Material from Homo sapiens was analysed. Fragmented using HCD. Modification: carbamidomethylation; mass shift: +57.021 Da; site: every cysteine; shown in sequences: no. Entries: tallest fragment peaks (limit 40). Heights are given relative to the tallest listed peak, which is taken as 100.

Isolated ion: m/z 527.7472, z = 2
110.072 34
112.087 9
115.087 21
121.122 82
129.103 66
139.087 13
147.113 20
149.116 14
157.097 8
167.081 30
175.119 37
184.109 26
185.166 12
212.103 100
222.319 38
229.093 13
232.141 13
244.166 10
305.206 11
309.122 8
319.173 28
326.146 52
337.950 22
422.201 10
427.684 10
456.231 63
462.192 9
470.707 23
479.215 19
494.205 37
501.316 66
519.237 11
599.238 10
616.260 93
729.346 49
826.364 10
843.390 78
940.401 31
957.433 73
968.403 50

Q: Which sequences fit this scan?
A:
* PNNLCHSGR [99%]

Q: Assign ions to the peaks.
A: {"immonium H": 110.072, "immonium R-NH3": 112.087, "y1": 175.119, "a2": 184.109, "b2": 212.103, "internal-NN": 229.093, "y2": 232.141, "b3-NH3": 309.122, "y3": 319.173, "b3": 326.146, "y7++": 422.201, "y4": 456.231, "y8-NH3++": 470.707, "y8++": 479.215, "parent-NH3++": 519.237, "y5-NH3": 599.238, "y5": 616.260, "y6": 729.346, "y7-NH3": 826.364, "y7": 843.390, "y8-NH3": 940.401, "y8": 957.433}

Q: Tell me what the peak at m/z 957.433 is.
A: The m/z 957.433 peak is y8, meaning the last 8 residues (NNLCHSGR), charge 1+.

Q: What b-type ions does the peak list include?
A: b2 and b3.